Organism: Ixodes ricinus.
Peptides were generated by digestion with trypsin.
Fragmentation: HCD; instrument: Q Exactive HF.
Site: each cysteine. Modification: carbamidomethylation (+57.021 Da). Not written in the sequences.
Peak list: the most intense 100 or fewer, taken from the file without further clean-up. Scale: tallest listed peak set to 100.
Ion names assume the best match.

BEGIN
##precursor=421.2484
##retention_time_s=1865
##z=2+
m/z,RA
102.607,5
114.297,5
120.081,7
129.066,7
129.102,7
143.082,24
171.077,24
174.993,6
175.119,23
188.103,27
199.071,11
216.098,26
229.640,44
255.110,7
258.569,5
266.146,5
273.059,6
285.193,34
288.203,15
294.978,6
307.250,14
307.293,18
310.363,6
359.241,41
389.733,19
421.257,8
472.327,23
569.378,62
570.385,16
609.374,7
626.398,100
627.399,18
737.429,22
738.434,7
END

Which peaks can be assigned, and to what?
y6 626.40 | y5 569.38 | y3 359.24 | y5++ 285.19 | a2 188.10 | b2 216.10 | y1 175.12 | y4 472.33 | y6 isotope 627.40 | y5 isotope 570.39 | y2 288.20 | b2-NH3 199.07 | y6-NH3 609.37 | b3-H2O 255.11

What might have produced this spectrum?
NTGPLAIR, probability 99%

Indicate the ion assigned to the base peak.
m/z 626.398 represents y6, namely the last 6 residues (GPLAIR), charge 1+.

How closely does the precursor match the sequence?
The computed m/z is 421.2482; the error is therefore +0.6 ppm.

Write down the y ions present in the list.
y1, y2, y3, y4, y5 and y6.